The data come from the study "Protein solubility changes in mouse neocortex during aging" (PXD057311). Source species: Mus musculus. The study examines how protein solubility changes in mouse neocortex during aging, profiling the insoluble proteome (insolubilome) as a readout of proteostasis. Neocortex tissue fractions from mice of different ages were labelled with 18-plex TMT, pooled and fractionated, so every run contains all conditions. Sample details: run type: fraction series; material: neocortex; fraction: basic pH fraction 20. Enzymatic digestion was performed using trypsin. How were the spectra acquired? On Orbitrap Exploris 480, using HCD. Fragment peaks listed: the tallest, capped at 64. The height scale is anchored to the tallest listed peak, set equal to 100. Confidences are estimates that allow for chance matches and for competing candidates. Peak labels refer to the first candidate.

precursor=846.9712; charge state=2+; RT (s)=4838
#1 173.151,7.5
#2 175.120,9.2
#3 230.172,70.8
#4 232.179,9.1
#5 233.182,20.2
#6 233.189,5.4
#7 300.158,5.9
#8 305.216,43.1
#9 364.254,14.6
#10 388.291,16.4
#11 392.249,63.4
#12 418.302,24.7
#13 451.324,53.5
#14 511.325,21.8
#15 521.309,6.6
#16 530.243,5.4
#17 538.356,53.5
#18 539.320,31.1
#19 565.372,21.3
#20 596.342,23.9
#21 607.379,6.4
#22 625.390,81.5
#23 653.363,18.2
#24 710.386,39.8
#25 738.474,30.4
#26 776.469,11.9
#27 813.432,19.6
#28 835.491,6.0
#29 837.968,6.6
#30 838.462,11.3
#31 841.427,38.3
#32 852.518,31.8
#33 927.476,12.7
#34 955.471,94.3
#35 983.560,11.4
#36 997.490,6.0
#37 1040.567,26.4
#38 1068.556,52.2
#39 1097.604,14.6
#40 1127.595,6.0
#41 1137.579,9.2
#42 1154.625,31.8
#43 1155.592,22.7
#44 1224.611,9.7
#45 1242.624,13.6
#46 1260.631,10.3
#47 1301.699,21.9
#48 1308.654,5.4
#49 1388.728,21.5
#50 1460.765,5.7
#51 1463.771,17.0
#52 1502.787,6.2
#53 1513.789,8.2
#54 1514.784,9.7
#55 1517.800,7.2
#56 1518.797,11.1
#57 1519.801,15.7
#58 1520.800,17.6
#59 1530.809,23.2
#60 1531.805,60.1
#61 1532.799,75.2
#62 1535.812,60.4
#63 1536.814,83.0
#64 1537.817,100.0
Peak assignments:
451.324: y1+ +K[TMTpro]
538.356: y2+ +S
625.390: y3+ +S
738.474: y4+ +L
852.518: y5+ +N
983.560: y6+ +M
1097.604: y8+ +GG
1154.625: y9+ +G
1301.699: y10+ +F
392.249: b1+ +[TMTpro]-S
539.320: b2+ +F
596.342: b3+ +G
653.363: b4+ +G
710.386: b5+ +G
841.427: b6+ +M
955.471: b7+ +N
1068.556: b8+ +L
1155.592: b9+ +S
1242.624: b10+ +S
607.379: y3-H2O+
835.491: y5-NH3+
521.309: b2-H2O+
1137.579: b9-H2O+
1224.611: b10-H2O+
364.254: a1+
511.325: a2+
813.432: a6+
927.476: a7+
1040.567: a8+
1127.595: a9+
837.968: precursor-H2O++
838.462: precursor-NH3++
305.216: cleaved tag
Proposed peptide: [TMTpro]-SFGGGMNLSSK[TMTpro]
Assignment confidence: 99%
Not ruled out: nothing close
Modifications: a TMTpro tag on the N-terminus and a TMTpro tag on K11 | Elemental formula: C61[13C]14H123N15[15N]4O22S | Precursor mass error: +6.9 ppm | Explained intensity: 55% | Protein: Mitochondrial-processing peptidase subunit beta (Pmpcb, Q9CXT8) | Observed mass: 1691.928 Da | Residues whose order the peaks leave open: none